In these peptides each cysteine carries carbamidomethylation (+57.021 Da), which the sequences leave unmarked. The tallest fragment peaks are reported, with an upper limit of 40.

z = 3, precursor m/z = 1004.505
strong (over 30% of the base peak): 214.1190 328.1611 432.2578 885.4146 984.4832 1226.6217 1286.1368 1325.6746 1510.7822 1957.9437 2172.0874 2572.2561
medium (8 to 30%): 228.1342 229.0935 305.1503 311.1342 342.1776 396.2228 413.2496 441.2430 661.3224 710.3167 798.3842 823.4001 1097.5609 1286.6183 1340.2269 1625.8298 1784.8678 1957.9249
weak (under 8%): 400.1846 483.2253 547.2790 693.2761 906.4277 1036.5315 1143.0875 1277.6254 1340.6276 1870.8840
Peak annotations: 432.2578 y4 | 547.2790 y5 | 661.3224 y6 | 798.3842 y7 | 885.4146 y8 | 984.4832 y9 | 1097.5609 y10 | 1226.6217 y11 | 1325.6746 y12 | 1510.7822 y14 | 1625.8298 y15 | 1957.9437 y19 | 2172.0874 y21 | 1143.0875 y22^2+ | 1286.1368 y25^2+ | 214.1190 b2 | 328.1611 b3 | 441.2430 b4 | 1277.6254 y25-17^2+ | 311.1342 b3-17 | 710.3167 b7-17 | 823.4001 b8-17 | 1036.5315 b10-18 | 413.2496 a4 | 228.1342 internal NL | 229.0935 internal NN | 342.1776 internal NNL | 400.1846 internal NLGD
First choice: VNNLGDNITISSSADGKVEIVSHNDLSGR (99%)
Modifications: none; Molecular formula: C124H207N39O48; Theoretical neutral mass: 3010.4956 Da; Intensity explained: 84%; Bond coverage: 17 of 28; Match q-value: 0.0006; Source protein: 60S ribosomal protein L22 (BJF96_g2677, A0A2J8CB22); Location: 52-80; Taxon: Verticillium dahliae; Precursor neutral mass: 3010.493 Da; Order not shown by the fragments: V1-N2, G5-N7, T9-I10, S11-A14, G16-K17, L26-R29

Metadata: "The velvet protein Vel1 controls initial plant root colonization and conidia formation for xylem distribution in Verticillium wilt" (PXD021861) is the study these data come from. Organism: Verticillium dahliae JR2. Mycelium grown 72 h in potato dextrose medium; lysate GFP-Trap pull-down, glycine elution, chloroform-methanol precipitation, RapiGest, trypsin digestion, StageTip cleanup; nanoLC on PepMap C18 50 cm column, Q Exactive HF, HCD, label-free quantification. The sample: strain: JR2; material: mycelium; medium: potato dextrose medium; time: 72 h growth; extract: GFP-Trap affinity pull-down. The proteins underwent trypsin digestion. Mass spectrometer used: Q Exactive HF. Fragment peaks have been charge-reduced to 1+ wherever their charge could be determined.